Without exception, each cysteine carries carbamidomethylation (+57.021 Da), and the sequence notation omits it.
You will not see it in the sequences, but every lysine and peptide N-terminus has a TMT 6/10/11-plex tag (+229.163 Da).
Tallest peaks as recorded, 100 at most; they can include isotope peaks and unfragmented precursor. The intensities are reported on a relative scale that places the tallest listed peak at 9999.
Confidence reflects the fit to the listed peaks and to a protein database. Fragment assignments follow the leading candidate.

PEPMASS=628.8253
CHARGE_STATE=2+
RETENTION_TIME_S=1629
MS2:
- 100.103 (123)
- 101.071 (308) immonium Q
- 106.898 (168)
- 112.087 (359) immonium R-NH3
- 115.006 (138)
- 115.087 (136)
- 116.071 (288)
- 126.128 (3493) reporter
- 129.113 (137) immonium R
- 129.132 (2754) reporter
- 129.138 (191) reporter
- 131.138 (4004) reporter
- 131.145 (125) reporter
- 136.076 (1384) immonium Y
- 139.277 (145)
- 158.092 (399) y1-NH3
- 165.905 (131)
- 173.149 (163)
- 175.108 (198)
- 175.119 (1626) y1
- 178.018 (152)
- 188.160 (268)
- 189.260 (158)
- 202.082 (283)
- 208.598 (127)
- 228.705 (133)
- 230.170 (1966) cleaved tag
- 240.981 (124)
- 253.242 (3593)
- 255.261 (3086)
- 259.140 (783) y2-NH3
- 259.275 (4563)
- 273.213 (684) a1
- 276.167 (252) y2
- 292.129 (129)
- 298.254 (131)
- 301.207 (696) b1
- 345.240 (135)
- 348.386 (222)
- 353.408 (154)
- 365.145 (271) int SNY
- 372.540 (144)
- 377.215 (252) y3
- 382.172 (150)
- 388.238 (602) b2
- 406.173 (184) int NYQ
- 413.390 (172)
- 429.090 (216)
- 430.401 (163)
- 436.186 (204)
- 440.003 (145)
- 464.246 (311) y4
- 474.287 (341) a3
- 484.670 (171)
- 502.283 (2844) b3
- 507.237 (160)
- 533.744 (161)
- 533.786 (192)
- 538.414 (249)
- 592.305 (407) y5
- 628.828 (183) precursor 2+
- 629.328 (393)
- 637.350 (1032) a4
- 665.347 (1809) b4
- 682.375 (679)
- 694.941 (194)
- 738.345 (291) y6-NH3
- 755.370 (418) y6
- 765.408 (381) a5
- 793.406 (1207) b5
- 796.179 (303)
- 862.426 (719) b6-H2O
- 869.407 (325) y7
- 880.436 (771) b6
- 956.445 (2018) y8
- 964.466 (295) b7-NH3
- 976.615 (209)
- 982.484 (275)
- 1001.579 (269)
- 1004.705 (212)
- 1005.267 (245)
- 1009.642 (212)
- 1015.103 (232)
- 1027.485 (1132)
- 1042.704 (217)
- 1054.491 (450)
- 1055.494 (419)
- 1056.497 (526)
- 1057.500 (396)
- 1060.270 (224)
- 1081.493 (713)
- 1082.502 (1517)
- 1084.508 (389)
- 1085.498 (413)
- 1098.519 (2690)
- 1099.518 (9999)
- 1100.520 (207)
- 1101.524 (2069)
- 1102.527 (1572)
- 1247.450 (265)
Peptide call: ASNYQSTTR
ID confidence: very strong, 99%
Chemical formula: C49[13C]4H86N15[15N]O19 | Calculated mass: 1255.6360 Da | Mass error: +0.1 ppm | Protein match: CFA20 domain-containing protein (MGAL_10B003809, A0A8B6G720) | Stretches of unproven order: none

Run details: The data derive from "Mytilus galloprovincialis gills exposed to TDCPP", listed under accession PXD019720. The sample comes from Mytilus galloprovincialis. Peptides were produced with trypsin as the protease. Tandem mass spectra were obtained on LTQ Orbitrap Elite.